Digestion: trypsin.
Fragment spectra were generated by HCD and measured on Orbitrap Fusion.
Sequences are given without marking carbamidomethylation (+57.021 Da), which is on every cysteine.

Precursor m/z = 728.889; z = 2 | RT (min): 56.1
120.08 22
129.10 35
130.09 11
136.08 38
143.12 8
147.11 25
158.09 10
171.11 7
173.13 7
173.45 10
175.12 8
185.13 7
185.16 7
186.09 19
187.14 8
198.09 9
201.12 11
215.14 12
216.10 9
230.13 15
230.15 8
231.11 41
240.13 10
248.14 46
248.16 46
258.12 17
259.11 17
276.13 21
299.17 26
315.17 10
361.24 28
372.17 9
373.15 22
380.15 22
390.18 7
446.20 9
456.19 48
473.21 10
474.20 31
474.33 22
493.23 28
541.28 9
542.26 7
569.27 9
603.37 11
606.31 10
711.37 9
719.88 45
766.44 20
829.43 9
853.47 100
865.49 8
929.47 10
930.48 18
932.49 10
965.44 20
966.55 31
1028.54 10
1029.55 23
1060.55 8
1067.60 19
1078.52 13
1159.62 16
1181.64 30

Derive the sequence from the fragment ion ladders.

The uncharged mass of the precursor at m/z 728.889 (2+) is 1455.763 Da.

Reading the y ions from the C-terminus, with water plus a proton (19.018) as the start:
y1 147.11: +128.09 = K
y2 248.16: +101.05 = T
y3 361.24: +113.08 = L/I
y4 474.33: +113.09 = L/I
y5 603.37: +129.04 = E
y6 766.44: +163.07 = Y
y7 853.47: +87.03 = S
y8 966.55: +113.08 = L/I
y9 1067.60: +101.05 = T
y10 1181.64: +114.04 = N
Interval from the last y ion to the full peptide (MH+): 275.13 = perhaps F + Q, or K + M(+15.99) (order unknown)

We read the b series from the N-terminus, starting from a proton (1.007):
b2 276.13: +275.12 = perhaps F + Q, or K + M(+15.99) (order unknown)
b3 390.18: +114.05 = N

So far the sequence reads <gap 275.12>NTLSYELLTK, with masses in place of the unread parts. L is written for L/I.

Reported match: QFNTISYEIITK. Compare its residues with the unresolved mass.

275.12 Da is QF, whose residues add up to 275.127.
Total: 1455.761 Da calculated, 1455.763 Da from the precursor.

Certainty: 0.99
Fragment matches:
ion	m/z
imm F	120.08
y1-H2O	129.10
y1-NH3	130.09
imm Y	136.08
y1	147.11
internal IS-CO	173.13
internal TI-CO	187.14
internal NT-H2O	198.09
internal IS	201.12
internal TI	215.14
internal NT	216.10
y2-H2O	230.15
a2	248.14
y2	248.16
b2-H2O	258.12
b2-NH3	259.11
b2	276.13
y3	361.24
b3-H2O	372.17
b3-NH3	373.15
internal SYE	380.15
b3	390.18
b4-H2O	473.21
b4-NH3	474.20
y4	474.33
internal ISYE	493.23
y5	603.37
prec-H2O²⁺	719.88
y6	766.44
y7	853.47
b8-H2O	965.44
y8	966.55
y9	1067.60
b9-H2O	1078.52
y10	1181.64